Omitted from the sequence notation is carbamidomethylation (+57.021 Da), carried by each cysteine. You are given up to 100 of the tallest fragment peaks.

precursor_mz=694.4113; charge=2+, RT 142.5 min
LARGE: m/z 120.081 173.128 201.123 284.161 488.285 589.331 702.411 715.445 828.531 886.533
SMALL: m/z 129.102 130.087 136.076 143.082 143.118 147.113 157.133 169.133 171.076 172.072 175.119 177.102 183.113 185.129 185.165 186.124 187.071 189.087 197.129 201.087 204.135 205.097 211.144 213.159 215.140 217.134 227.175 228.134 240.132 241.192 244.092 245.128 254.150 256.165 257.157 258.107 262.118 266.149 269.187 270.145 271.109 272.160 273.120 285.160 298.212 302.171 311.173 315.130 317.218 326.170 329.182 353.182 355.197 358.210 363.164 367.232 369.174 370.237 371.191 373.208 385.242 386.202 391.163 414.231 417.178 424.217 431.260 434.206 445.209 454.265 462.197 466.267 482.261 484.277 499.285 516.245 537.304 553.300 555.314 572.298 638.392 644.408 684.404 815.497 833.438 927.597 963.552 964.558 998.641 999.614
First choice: SLTSLALLTGNLGK (near certain, 99%)
Mods: none
Chemical formula: C61H110N16O20
Explained intensity: 55%
Cleavages seen: 12 of 13
Observed mass: 1386.808 Da
Peaks accounted for: 129.102 (y1-H2O), 130.087 (y1-NH3), 147.113 (y1), 157.133 (int. LA-CO), 171.076 (int. TS-H2O), 172.072 (int. GN), 173.128 (a2), 183.113 (b2-H2O), 185.129 (int. LA), 186.124 (y2-H2O), 189.087 (int. TS), 197.129 (int. LT-H2O), 201.123 (b2), 204.135 (y2), 215.140 (int. LT), 227.175 (int. LL), 228.134 (int. NL), 254.150 (int. SLA-H2O), 272.160 (int. SLA), 273.120 (int. TGN), 284.161 (b3-H2O), 298.212 (int. LAL), 302.171 (b3), 317.218 (y3), 371.191 (b4-H2O), 373.208 (int. TSLA), 385.242 (int. SLAL), 386.202 (int. LTGN), 414.231 (y4-NH3), 431.260 (y4), 484.277 (b5-H2O), 488.285 (y5), 555.314 (b6-H2O), 572.298 (y6-NH3), 589.331 (y6), 684.404 (y7-H2O), 702.411 (y7), 815.497 (y8), 886.533 (y9), 999.614 (y10)
Likely also present: FGGEAVLAGSIIVR [z=2] - 175.119 (y1), 205.097 (b2), 262.118 (b3), 391.163 (b4), 462.197 (b5), 644.408 (y6), 715.445 (y7), 828.531 (y8), 927.597 (y9), 998.641 (y10)

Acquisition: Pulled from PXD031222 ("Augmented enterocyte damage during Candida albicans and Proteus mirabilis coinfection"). Organisms in this study: Candida albicans and Proteus mirabilis HI4320. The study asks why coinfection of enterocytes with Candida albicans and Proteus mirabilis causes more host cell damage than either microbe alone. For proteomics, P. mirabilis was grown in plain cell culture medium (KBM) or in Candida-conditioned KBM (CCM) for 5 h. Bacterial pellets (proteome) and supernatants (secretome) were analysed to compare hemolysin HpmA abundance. Conditions of this sample: strain: HI4320; medium: KBM cell culture medium; treatment: none (unconditioned medium); time: 5 h. The sample was digested using trypsin. MS instrument: Q Exactive HF.